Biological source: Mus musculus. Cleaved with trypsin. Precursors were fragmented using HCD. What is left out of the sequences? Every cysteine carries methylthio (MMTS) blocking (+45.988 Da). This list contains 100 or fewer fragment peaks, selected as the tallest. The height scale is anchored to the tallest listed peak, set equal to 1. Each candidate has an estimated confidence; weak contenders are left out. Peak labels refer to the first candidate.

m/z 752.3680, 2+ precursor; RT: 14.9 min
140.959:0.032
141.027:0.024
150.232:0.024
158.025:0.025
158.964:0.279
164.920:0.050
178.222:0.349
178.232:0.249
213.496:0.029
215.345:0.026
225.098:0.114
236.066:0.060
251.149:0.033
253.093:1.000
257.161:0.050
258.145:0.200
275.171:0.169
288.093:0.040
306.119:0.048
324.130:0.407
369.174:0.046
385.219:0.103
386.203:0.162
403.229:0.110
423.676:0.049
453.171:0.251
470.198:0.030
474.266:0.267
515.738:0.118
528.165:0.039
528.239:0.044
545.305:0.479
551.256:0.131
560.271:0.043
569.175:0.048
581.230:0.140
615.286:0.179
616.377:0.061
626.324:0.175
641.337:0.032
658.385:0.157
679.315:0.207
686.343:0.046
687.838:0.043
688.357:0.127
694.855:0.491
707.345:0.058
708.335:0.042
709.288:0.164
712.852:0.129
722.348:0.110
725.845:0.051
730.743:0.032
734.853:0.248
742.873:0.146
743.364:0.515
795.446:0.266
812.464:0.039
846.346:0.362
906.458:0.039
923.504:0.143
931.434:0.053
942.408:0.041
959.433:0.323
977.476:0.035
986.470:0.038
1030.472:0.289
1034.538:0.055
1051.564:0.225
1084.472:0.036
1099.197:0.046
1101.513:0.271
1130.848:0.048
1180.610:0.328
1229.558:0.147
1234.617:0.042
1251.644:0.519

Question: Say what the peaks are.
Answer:
y2 275.171
y3 403.229
y4 474.266
y5 545.305
y6 658.385
y7 795.446
y8 923.504
y9 1051.564
y10 1180.610
y11 1251.644
y11++ 626.324
y12++ 694.855
b2 253.093
b3 324.130
b4 453.171
b5 581.230
b6 709.288
b7 846.346
b7++ 423.676
b8 959.433
b9 1030.472
b9++ 515.738
b10 1101.513
b10++ 551.256
b11 1229.558
b11++ 615.286
b12++ 679.315
y2-H2O 257.161
y2-NH3 258.145
y3-H2O 385.219
y3-NH3 386.203
y9-NH3 1034.538
y11-NH3 1234.617
y12-NH3++ 686.343
b3-H2O 306.119
b8-NH3 942.408
b10-NH3 1084.472
a2 225.098
a8 931.434
precursor-H2O++ 743.364
internal HI 251.149

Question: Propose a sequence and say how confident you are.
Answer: DHAEQQHIAAQQK, 0.99

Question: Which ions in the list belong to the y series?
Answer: y2, y3, y4, y5, y6, y7, y8, y9, y10, y11 and y12.

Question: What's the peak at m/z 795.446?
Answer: What appears at m/z 795.446 is y7, namely the last 7 residues (HIAAQQK), charge 1+.

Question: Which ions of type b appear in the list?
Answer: b2, b3, b4, b5, b6, b7, b8, b9, b10, b11 and b12.